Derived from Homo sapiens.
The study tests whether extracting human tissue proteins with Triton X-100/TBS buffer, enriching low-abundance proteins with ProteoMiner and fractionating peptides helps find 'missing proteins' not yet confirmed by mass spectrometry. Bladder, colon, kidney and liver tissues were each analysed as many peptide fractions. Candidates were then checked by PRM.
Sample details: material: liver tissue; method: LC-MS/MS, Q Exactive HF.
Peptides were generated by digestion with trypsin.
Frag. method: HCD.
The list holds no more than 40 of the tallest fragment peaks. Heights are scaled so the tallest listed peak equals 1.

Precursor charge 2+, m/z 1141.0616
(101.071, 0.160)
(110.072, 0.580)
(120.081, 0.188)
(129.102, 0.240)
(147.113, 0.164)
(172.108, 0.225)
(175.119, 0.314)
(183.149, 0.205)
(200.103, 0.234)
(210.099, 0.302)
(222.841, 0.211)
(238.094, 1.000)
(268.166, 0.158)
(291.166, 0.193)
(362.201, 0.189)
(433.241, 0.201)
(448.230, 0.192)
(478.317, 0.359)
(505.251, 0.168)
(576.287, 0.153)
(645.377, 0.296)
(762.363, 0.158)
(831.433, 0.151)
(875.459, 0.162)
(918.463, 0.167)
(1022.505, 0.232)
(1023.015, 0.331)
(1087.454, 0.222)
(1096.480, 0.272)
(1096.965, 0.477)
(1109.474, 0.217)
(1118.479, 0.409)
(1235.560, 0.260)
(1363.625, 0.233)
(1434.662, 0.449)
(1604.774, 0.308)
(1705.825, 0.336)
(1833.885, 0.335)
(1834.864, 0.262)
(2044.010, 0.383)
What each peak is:
  175.119 y(1)
  762.363 y(5)
  875.459 y(6)
  1235.560 y(9)
  1363.625 y(10)
  1434.662 y(11)
  1604.774 y(13)
  1705.825 y(14)
  1833.885 y(16)
  2044.010 y(18)
  1022.505 y(18)^2
  238.094 b(2)
  448.230 b(4)
  505.251 b(5)
  576.287 b(6)
  918.463 b(10)
  210.099 a(2)
  172.108 internal AQ-28
  200.103 internal AQ
  268.166 internal PLG
  101.071 Imm-Q
  110.072 Imm-H
  1023.015 y(18)^2+i
Assignment: [+43.0058]-GHPLGATGLAQC[+57.0215]AELC[+57.0215]WQLR (0.90)
Modifications: carbamylation on the N-terminus, carbamidomethylation on C12 and carbamidomethylation on C16
Elemental formula: C97H153N31O29S2
Monoisotopic mass: 2280.0892 Da
Precursor error: +8.5 ppm
Explained intensity: 62%
Cleavages seen: 11 of 19
From protein: Sterol carrier protein 2 (SCP2, P22307)
Position in protein: 354-373
Precursor neutral mass: 2280.109 Da
Order not fixed by the main ion series: G1-H2, P3-L4, G8-L9, C12-E14, C16-L19